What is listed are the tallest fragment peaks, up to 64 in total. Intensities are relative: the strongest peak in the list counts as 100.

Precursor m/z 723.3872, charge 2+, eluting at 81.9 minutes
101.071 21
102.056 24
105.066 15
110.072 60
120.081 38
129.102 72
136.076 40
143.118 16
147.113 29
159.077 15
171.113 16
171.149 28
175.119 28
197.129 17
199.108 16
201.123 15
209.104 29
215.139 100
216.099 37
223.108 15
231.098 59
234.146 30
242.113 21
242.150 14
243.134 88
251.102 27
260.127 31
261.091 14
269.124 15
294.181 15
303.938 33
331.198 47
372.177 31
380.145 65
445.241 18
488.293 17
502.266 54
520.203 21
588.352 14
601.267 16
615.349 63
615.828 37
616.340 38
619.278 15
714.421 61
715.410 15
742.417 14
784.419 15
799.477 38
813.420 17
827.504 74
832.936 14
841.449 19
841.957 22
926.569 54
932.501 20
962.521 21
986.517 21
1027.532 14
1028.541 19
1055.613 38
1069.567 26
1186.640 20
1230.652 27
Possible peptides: {"TGTMEVLVLGNPSK": "99%"}
PTMs: none
Share of listed intensity explained: 37%
Bonds covered: 12 of 13
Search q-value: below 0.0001
Protein match: Interferon-inducible protein AIM2 (Aim2, Q91VJ1)
Residues: 292-305
Species: Mus musculus
Observed mass: 1444.760 Da
Order taken from the database: T1-G2
What each peak is: 102.056 imm(E), 129.102 y1-H2O, 147.113 y1, 159.077 b2, 234.146 y2, 242.113 b3-H2O, 260.127 b3, 269.124 internal GNP, 331.198 y3, 445.241 y4, 502.266 y5, 520.203 b5, 601.267 b6-H2O, 615.349 y6, 619.278 b6, 714.421 y7, 813.420 b8-H2O, 827.504 y8, 926.569 y9, 1055.613 y10, 1186.640 y11

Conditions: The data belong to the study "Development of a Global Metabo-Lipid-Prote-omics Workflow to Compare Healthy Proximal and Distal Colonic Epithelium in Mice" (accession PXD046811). Source organism: Mus musculus. Conditions of this sample: genotype: wild type; health: healthy. Enzymatic digestion was performed using trypsin. Instrument and fragmentation method: Q Exactive HF-X, HCD.